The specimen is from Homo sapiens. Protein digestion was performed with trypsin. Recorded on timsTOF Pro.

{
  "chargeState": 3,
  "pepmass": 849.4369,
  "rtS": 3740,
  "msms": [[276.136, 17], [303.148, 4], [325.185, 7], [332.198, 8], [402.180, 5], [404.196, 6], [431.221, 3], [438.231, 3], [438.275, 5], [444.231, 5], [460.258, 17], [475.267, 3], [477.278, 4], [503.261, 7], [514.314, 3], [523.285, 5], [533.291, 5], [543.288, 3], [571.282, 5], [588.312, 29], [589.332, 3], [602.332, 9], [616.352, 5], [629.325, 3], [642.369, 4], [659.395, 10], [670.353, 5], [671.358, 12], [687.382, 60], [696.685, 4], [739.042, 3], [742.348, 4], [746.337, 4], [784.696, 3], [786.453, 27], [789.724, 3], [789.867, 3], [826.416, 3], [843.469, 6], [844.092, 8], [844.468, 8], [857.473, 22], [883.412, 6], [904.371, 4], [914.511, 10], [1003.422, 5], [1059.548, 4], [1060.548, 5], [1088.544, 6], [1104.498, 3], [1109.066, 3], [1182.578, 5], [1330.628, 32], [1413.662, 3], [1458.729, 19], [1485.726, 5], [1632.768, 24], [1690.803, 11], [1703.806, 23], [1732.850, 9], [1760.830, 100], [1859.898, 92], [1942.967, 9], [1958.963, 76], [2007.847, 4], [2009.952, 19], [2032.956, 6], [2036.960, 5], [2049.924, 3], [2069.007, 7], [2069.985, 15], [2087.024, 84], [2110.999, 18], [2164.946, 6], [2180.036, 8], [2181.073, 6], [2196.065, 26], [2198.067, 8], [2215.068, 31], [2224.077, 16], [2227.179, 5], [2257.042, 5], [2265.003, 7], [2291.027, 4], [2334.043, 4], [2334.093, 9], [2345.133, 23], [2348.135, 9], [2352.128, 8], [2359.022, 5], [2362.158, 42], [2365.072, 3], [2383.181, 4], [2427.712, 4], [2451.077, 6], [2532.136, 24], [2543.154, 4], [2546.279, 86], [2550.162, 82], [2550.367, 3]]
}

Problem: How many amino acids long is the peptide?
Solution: 23 residues long.

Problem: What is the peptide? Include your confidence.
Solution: ALFQQVVGAC[+71.0371]KPC[+71.0371]SDPNLSVAEK (prob. 99%)

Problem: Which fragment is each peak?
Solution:
int. FQ	276.136
int. C[+71.0371]K	303.148
int. PNL	325.185
b3	332.198
int. VGAC[+71.0371]	402.180
int. FQQ	404.196
b4	460.258
int. FQQV	503.261
y5	533.291
b5-NH3	571.282
b5	588.312
b6-NH3	670.353
b6	687.382
b7	786.453
b8	843.469
y8	857.473
b9	914.511
b10	1088.544
y12	1330.628
y13	1458.729
y14	1632.768
y15	1703.806
y16	1760.830
y17	1859.898
y18	1958.963
y19-H2O	2069.007
y19-NH3	2069.985
y19	2087.024
y20-NH3	2198.067
y20	2215.068
y21-NH3	2345.133
y21	2362.158
prec	2546.279